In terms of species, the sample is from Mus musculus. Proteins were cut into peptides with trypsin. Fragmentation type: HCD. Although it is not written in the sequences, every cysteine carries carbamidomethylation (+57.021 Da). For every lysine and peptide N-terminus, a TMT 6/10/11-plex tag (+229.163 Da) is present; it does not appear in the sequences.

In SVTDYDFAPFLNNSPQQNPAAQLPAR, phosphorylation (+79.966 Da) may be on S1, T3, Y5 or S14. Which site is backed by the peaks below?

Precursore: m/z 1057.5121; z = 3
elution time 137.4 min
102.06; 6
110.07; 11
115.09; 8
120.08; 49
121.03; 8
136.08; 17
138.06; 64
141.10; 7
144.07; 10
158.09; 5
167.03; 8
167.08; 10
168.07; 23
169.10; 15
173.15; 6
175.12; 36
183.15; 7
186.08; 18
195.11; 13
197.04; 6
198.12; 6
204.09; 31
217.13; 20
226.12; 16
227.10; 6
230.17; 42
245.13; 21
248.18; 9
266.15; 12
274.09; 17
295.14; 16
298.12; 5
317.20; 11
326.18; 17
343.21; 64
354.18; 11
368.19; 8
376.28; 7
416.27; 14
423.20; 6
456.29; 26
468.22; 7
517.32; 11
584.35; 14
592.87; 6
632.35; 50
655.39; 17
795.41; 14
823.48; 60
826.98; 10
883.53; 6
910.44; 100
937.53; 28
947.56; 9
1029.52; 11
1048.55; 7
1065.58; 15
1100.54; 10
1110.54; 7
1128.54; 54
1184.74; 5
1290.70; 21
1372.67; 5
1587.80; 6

The modified site is S14, giving SVTDYDFAPFLNNS[Phospho]PQQNPAAQLPAR. The fragment evidence, b5 at 795.41, b6 at 910.44 and b8 at 1128.54, agrees with S14 but not with Y5. The ions b4 at 632.35, b6 at 910.44 and b8 at 1128.54 fit S14 and not T3. Compatible with b4 at 632.35, b6 at 910.44 and b8 at 1128.54: S14. Not compatible: S1.

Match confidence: 0.99
Matched peaks:
120.08: F immonium
136.08: Y immonium
141.10: internal-AP-CO
158.09: y1-NH3
169.10: internal-AP
175.12: y1
198.12: internal-PQ-CO
217.13: internal-PF-CO
226.12: internal-PQ
230.17: cleaved tag
245.13: internal-PF
317.20: b1
326.18: y3-NH3
343.21: y3
354.18: internal-PQQ
368.19: internal-PAAQ
416.27: b2
456.29: y4
468.22: internal-PQQN
517.32: b3
584.35: y5
632.35: b4
655.39: y6
795.41: b5
823.48: y8
910.44: b6
937.53: y9
1048.55: y10-NH3
1065.58: y10
1110.54: b8-H2O
1128.54: b8
1290.70: y12
1372.67: b10
1587.80: y15-H3PO4